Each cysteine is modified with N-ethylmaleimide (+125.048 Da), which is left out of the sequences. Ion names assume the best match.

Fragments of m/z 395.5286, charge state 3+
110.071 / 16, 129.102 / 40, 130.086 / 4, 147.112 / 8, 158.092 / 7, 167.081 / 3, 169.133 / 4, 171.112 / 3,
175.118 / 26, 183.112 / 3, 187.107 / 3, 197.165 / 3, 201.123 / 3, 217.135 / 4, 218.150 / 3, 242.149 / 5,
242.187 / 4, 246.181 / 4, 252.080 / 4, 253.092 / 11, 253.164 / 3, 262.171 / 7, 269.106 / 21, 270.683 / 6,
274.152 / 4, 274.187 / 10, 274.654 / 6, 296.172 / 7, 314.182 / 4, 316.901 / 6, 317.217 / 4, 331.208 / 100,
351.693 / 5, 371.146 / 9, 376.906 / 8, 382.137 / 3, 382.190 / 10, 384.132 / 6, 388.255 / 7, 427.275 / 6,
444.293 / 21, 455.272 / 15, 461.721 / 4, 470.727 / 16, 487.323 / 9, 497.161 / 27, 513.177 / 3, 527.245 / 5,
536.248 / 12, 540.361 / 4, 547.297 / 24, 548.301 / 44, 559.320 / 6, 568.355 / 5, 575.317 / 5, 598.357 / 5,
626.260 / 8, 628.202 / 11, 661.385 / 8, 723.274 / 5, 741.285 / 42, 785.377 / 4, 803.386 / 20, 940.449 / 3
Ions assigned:
* 175.118 = y1
* 274.187 = y2
* 331.208 = y3
* 444.293 = y4
* 559.320 = y5
* 803.386 = y7
* 940.449 = y8
* 470.727 = y8++
* 536.248 = y9++
* 382.190 = b3
* 626.260 = b5
* 741.285 = b6
* 371.146 = b6++
* 158.092 = y1-NH3
* 314.182 = y3-NH3
* 785.377 = y7-H2O
* 461.721 = y8-H2O++
* 527.245 = y9-H2O++
* 723.274 = b6-H2O
* 217.135 = a2
* 171.112 = int LG
* 253.092 = int HD
* 269.106 = int MH
* 382.137 = int HDE
* 384.132 = int MHD
* 497.161 = int HDED
* 513.177 = int MHDE
* 110.071 = imm H
First choice: LMHDEDLGVR 0.99
Elemental formula: C49H81N15O17S
Mass error: -1.3 ppm
Explained intensity: 58%
Measured neutral mass: 1183.564 Da

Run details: Organisms in this study: Yarrowia lipolytica and Rhodotorula toruloides. The sample: strain: IFO0880; material: cells; method: label-free data-dependent acquisition, Orbitrap Fusion Lumos. Digested with trypsin. Fragmentation by HCD.